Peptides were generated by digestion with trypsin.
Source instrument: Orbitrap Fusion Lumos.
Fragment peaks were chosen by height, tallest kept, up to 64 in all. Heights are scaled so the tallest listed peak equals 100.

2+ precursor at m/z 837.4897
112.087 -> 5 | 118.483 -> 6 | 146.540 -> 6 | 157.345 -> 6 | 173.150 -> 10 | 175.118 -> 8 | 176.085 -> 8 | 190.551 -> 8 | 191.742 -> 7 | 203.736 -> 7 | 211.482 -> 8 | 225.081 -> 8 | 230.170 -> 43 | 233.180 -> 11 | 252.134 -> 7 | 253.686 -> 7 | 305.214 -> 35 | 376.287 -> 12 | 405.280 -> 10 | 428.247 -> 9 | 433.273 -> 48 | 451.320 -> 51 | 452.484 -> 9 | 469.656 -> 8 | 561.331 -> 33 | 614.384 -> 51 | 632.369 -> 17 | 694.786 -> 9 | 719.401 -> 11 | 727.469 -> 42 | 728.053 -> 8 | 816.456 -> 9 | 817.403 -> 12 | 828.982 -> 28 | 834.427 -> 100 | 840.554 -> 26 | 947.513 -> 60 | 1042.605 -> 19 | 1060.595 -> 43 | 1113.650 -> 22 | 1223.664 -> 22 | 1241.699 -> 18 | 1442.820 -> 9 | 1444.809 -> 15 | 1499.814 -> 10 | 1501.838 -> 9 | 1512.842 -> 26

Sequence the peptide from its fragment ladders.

The precursor at m/z 837.4897 with charge 2+ has a neutral mass of 1672.965 Da.

y ladder from the C-terminus, baseline water + proton = 19.018:
y1 451.320: +432.302 = K(+304.21)
y2 614.384: +163.064 = Y
y3 727.469: +113.085 = L/I
y4 840.554: +113.085 = L/I
y6 1042.605: +202.051 = maybe D + S; order not shown
y7 1113.650: +71.045 = A
y8 1241.699: +128.049 = Q
How far from the last y ion to MH+? 432.27 = Q with the terminal +304.21

b series | from N-terminus | start H+ (1.007):
b1 433.273: +432.266 = Q with the terminal +304.21
b2 561.331: +128.058 = Q
b3 632.369: +71.038 = A
b4 719.401: +87.032 = S
b5 834.427: +115.026 = D
b6 947.513: +113.086 = L/I
b7 1060.595: +113.082 = L/I
b8 1223.664: +163.069 = Y
Going from the last b ion to the whole peptide (MH+ minus water): 432.30 = K(+304.21)

This spectrum was matched to [+304.2071]-QQASDILYK[+304.2071], which has a computed mass of 1672.965 Da. The mass differences alone cannot distinguish L from I.

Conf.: near certain
Identified fragments: cleaved tag (305.214), a1 (405.280), b1 (433.273), y1 (451.320), b2 (561.331), y2 (614.384), b3 (632.369), b4 (719.401), y3 (727.469), b5-NH3 (817.403), p-NH3^2 (828.982), b5 (834.427), y4 (840.554), b6 (947.513), y6 (1042.605), b7 (1060.595), y7 (1113.650), b8 (1223.664), y8 (1241.699)